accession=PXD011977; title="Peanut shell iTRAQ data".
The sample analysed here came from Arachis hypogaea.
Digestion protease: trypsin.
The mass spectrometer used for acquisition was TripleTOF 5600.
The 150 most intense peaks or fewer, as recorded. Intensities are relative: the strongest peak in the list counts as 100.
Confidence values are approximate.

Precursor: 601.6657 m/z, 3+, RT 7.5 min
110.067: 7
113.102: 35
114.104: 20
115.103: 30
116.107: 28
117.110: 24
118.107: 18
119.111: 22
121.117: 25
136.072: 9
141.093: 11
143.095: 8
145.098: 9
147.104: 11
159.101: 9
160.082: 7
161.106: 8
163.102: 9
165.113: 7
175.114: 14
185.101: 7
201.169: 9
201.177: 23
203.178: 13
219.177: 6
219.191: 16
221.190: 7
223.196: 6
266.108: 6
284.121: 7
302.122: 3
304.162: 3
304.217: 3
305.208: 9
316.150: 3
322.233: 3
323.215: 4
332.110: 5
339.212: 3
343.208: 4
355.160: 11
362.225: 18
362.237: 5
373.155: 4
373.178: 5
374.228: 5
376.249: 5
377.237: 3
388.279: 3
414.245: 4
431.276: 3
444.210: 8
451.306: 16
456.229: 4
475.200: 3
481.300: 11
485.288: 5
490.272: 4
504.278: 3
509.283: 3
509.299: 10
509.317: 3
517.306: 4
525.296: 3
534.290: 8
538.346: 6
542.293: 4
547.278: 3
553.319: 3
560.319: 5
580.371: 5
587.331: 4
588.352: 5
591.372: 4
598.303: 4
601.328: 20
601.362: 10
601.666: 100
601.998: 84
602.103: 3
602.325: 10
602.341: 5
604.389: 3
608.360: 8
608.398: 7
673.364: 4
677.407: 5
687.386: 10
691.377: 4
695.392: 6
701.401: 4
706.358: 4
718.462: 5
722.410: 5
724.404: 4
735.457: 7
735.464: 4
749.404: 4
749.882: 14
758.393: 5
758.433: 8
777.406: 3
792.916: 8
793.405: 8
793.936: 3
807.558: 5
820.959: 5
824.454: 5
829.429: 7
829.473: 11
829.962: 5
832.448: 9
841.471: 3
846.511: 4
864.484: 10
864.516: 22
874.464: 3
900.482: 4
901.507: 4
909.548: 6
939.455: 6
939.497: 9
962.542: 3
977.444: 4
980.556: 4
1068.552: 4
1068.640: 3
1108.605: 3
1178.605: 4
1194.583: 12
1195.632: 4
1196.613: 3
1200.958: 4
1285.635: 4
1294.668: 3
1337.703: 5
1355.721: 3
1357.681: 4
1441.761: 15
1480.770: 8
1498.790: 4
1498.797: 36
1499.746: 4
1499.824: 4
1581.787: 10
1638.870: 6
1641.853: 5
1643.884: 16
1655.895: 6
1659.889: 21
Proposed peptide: [iTRAQ8plex]-GFVSEDEAGK[iTRAQ8plex]R (0.90)
Molecular formula: C64[13C]14H127N21[15N]2O25 | Calculated mass: 1801.9784 Da | Error: -1.7 ppm | Matched intensity: 40% | Cleavages seen: 8 of 10 | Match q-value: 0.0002 | Neutral mass: 1801.975 Da
Labelled peaks: 601.666 = precursor³⁺; 601.998 = precursor³⁺ iso1; 113.102 = reporter ion; 115.103 = reporter ion; 116.107 = reporter ion; 121.117 = reporter ion; 117.110 = reporter ion; 864.516 = y5; 119.111 = reporter ion; 114.104 = reporter ion; 118.107 = reporter ion; 1441.761 = y10; 175.114 = y1; 481.300 = a2; 509.299 = b2; 305.208 = cleaved tag; 608.360 = b3; 695.392 = b4; 939.455 = b6; 718.462 = y4-NH3; 362.237 = b1; 824.454 = b5; 580.371 = a3; 598.303 = y8²⁺; 735.464 = y4; 490.272 = y6²⁺; 1178.605 = y8-NH3; 846.511 = y5-H2O; 1195.632 = y8; 1294.668 = y9